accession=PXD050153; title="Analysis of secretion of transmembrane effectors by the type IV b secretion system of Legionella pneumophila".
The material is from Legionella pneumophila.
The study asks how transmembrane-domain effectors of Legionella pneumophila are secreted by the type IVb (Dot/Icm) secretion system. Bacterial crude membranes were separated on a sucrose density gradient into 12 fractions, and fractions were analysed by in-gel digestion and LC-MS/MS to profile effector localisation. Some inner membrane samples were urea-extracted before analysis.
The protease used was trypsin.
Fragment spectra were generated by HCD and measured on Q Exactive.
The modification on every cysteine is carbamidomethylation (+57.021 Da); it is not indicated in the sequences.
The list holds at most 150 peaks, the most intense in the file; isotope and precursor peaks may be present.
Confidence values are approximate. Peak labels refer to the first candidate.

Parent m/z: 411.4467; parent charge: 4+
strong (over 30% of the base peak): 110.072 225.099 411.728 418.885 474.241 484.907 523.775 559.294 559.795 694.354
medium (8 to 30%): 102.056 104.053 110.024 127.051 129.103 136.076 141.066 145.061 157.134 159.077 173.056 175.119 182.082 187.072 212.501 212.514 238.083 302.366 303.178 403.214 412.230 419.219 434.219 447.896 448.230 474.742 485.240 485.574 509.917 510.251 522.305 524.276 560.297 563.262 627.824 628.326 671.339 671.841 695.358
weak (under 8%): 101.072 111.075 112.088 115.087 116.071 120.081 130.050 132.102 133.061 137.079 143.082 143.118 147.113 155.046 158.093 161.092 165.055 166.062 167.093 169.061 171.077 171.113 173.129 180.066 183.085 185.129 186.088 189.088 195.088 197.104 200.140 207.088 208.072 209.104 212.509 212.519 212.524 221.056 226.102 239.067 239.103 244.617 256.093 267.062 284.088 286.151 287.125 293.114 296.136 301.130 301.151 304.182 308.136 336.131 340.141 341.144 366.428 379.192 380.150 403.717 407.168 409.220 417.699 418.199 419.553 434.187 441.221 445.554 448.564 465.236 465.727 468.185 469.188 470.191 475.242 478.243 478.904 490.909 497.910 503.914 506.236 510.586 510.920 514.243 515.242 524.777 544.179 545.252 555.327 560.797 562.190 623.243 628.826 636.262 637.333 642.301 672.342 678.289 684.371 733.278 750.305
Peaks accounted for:
y1	175.119
y2	303.178
y3	434.219
y4	563.262
y5	678.289
y6(2+)	417.699
y7(2+)	474.241
y8(2+)	523.775
y9(2+)	559.294
y10(2+)	627.824
y10(3+)	418.885
y11(2+)	671.339
y11(3+)	447.896
y12(3+)	490.909
y13(3+)	509.917
b2	173.056
y1-17	158.093
y2-17	286.151
y4-18	545.252
y7-18(2+)	465.236
y7-17(2+)	465.727
b2-18	155.046
b3-18	284.088
a2	145.061
int(AV-28)	143.118
int(GE-28)	159.077
int(GE-18)	169.061
int(AV)	171.113
int(GE)	187.072
int(SH-28)	197.104
int(SH-18)	207.088
int(HA)	209.104
int(SH)	225.099
int(SHA)	296.136
immonium Q	101.072
immonium E	102.056
immonium M	104.053
immonium H	110.072
immonium R-17	112.088
immonium H isotope	111.075
int(SH) isotope	226.102
y2 isotope	304.182
y6(2+) isotope	418.199
y10(3+) isotope	419.219
y10(3+) 2nd isotope	419.553
y11(3+) isotope	448.230
y11(3+) 2nd isotope	448.564
y7(2+) isotope	474.742
y7(2+) 2nd isotope	475.242
y13(3+) isotope	510.251
y13(3+) 2nd isotope	510.586
y13(3+) 3rd isotope	510.920
y8(2+) isotope	524.276
y8(2+) 2nd isotope	524.777
y9(2+) isotope	559.795
y9(2+) 2nd isotope	560.297
y9(2+) 3rd isotope	560.797
y10(2+) isotope	628.326
y10(2+) 2nd isotope	628.826
y11(2+) isotope	671.841
y11(2+) 2nd isotope	672.342
Plausible peptides: {"DGESHAVIRDEMQR": "confident"}
Mods: none | Chemical formula: C65H107N23O25S | Error: +2.9 ppm | Share of listed intensity explained: 56% | Backbone bonds with an ion: 13 of 13 | Source protein: Succinate dehydrogenase flavoprotein subunit (sdhA, A0AAN5KTJ4) | Residues: 453-466 | Taxon: Legionella pneumophila | Neutral mass: 1641.758 Da